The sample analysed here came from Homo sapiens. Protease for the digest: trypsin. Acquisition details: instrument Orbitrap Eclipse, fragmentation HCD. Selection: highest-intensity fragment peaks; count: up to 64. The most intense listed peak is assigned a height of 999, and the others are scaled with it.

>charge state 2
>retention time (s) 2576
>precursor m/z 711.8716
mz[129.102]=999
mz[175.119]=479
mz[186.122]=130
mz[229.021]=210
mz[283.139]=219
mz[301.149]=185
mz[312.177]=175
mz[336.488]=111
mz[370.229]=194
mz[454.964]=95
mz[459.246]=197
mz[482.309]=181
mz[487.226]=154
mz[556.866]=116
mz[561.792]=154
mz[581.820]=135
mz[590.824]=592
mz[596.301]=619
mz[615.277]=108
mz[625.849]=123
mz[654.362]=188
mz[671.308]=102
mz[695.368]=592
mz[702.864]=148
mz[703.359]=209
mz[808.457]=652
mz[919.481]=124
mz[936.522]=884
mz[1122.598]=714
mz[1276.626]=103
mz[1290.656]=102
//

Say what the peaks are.
- 175.119: y1
- 186.122: int(GK)
- 283.139: b3-18
- 301.149: b3
- 312.177: y2
- 459.246: y3
- 487.226: b4
- 561.792: y8^2
- 596.301: y4
- 615.277: b5
- 625.849: y9^2
- 654.362: y10^2
- 695.368: y5
- 702.864: parent-18^2
- 703.359: parent-17^2
- 808.457: y6
- 919.481: y7-17
- 936.522: y7
- 1122.598: y8

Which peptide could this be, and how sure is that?
DGKWQIVHFHR 0.99